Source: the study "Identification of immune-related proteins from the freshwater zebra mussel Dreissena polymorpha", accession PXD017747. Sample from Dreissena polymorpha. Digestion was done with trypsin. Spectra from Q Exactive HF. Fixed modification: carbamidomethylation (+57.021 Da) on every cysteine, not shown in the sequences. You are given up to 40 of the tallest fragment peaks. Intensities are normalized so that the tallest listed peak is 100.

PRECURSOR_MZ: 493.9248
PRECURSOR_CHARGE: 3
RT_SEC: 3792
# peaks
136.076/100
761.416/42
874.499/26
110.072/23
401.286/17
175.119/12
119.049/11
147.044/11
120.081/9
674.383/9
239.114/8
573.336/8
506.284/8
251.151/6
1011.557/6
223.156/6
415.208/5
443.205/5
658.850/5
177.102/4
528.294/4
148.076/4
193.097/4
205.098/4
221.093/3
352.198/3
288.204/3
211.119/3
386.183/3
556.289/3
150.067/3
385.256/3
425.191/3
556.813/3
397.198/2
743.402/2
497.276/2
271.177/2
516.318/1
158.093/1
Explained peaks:
175.119 → y1 +R
288.204 → y2 +L
401.286 → y3 +L
516.318 → y4 +D
573.336 → y5 +G
674.383 → y6 +T
761.416 → y7 +S
874.499 → y8 +L
1011.557 → y9 +H
506.284 → y9^2
556.813 → y10^2 +T
658.850 → y12^2 +GF
221.093 → b2 +YG
158.093 → y1-NH3
271.177 → y2-NH3
743.402 → y7-H2O
497.276 → y9-H2O^2
193.097 → a2
177.102 → int GF-CO
205.098 → int GF
211.119 → int TH-CO
223.156 → int HL-CO
239.114 → int TH
251.151 → int HL
352.198 → int THL
386.183 → int FTH
443.205 → int GFTH
110.072 → immonium H
120.081 → immonium F
136.076 → immonium Y
Proposed peptide: YGFTHLSTGDLLR
Match confidence: secure
Modifications: none
Formula: C67H102N18O20
Monoisotopic mass: 1478.7518 Da
Precursor mass error: +0.5 ppm
Bonds covered: 12 of 12
Protein: adenylate kinase (DPMN_152544, A0A9D4FHM8)
Protein positions: 47-59
Protein's organism: Dreissena polymorpha
Neutral mass: 1478.753 Da
Order taken from the database: none